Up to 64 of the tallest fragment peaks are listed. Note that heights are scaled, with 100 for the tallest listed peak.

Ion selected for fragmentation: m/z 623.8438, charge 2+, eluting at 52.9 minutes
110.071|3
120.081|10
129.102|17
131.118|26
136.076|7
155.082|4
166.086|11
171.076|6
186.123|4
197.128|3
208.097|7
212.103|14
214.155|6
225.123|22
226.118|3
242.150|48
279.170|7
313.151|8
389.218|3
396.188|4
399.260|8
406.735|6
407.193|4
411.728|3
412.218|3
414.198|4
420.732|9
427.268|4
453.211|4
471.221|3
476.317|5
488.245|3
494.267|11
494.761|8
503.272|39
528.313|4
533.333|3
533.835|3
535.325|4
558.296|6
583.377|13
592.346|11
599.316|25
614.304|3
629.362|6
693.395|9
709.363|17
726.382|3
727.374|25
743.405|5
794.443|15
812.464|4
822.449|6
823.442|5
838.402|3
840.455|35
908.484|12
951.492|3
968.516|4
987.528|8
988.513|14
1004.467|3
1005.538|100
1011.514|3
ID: IQPNTTGKQLF (99%)
Monoisotopic mass: 1245.6717 Da; Precursor mass error: +1.1 ppm; Intensity explained: 70%; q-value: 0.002; Observed mass: 1245.673 Da; Order taken from the database: I1-Q2
Annotation:
110.071|3 [unassigned]
120.081|10 [F immonium]
129.102|17 [unassigned]
131.118|26 [unassigned]
136.076|7 [unassigned]
155.082|4 [unassigned]
166.086|11 [y1]
171.076|6 [unassigned]
186.123|4 [internal-GK]
197.128|3 [unassigned]
208.097|7 [unassigned]
212.103|14 [internal-PN]
214.155|6 [a2]
225.123|22 [b2-NH3]
226.118|3 [internal-QP]
242.150|48 [b2]
279.170|7 [y2]
313.151|8 [internal-PNT]
389.218|3 [y3-H2O]
396.188|4 [unassigned]
399.260|8 [unassigned]
406.735|6 [unassigned]
407.193|4 [unassigned]
411.728|3 [b8-H2O++]
412.218|3 [b8-NH3++]
414.198|4 [internal-PNTT]
420.732|9 [b8++]
427.268|4 [internal-GKQL]
453.211|4 [unassigned]
471.221|3 [internal-PNTTG]
476.317|5 [unassigned]
488.245|3 [unassigned]
494.267|11 [y9-H2O++]
494.761|8 [y9-NH3++]
503.272|39 [y9++]
528.313|4 [unassigned]
533.333|3 [unassigned]
533.835|3 [unassigned]
535.325|4 [y4]
558.296|6 [y10-H2O++]
583.377|13 [unassigned]
592.346|11 [y5]
599.316|25 [internal-PNTTGK]
614.304|3 [unassigned]
629.362|6 [unassigned]
693.395|9 [y6]
709.363|17 [unassigned]
726.382|3 [unassigned]
727.374|25 [unassigned]
743.405|5 [unassigned]
794.443|15 [y7]
812.464|4 [a8]
822.449|6 [b8-H2O]
823.442|5 [unassigned]
838.402|3 [unassigned]
840.455|35 [b8]
908.484|12 [y8]
951.492|3 [b9-NH3]
968.516|4 [b9]
987.528|8 [y9-H2O]
988.513|14 [y9-NH3]
1004.467|3 [unassigned]
1005.538|100 [y9]
1011.514|3 [unassigned]

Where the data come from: Sample species: Homo sapiens. The study maps HLA class I peptides presented by primary hepatocytes isolated from liver tissue of patients with HBV infection and/or hepatocellular carcinoma, to find HBV-derived and tumour-associated antigen peptides for immunotherapy. Hepatocytes from tumour-free and tumour tissues were isolated without perfusion, HLA-I complexes were immunoprecipitated, and the eluted peptides were identified by LC-MS/MS. The sample: extract: HLA-I bound peptides (immunoprecipitation). Peptides analyzed as is, no protease digest. The peptide ions were fragmented by HCD; the mass spectrometer was Orbitrap Fusion Lumos.